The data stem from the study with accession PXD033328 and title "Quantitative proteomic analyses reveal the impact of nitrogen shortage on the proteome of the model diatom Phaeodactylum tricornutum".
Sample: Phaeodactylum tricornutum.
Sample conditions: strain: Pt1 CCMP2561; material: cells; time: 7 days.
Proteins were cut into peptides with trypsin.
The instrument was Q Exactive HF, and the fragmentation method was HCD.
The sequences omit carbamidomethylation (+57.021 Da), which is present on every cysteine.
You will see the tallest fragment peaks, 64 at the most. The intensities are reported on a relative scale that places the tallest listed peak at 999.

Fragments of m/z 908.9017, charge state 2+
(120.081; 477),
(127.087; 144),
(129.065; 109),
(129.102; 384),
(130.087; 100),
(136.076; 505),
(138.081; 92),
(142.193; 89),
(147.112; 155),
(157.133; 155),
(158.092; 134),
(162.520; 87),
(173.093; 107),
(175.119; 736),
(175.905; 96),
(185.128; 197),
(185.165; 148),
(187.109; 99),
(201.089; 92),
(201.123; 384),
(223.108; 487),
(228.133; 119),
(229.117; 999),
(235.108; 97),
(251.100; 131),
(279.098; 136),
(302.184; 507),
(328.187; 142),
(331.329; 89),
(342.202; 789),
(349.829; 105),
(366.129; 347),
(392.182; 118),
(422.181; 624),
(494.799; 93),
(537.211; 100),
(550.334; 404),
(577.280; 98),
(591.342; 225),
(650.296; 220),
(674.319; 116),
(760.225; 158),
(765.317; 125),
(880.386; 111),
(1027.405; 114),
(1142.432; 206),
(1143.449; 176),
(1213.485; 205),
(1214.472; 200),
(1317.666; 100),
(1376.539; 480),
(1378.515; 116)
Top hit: IDLVYADFDDIDSCR (0.90)
Chemical formula: C78H117N19O29S
Calculated monoisotopic mass: 1815.7985 Da
Error: -5.3 ppm
Bond coverage: 11 of 14
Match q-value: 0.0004
Protein match: NmrA-like domain-containing protein (PHATRDRAFT_50525, B7GED7)
Location: 405-419
Protein's organism: Phaeodactylum tricornutum
Order taken from the database: I1-D2, F8-D9, S13-C14
Fragment matches: y1 (175.119), y3 (422.181), y4 (537.211), y5 (650.296), y6 (765.317), y8 (1027.405), y9 (1142.432), y10 (1213.485), y11 (1376.539), b2 (229.117), b3 (342.202), y1-NH3 (158.092), a2 (201.123), internal YA (235.108), internal DLV (328.187), imm(F) (120.081), imm(Y) (136.076)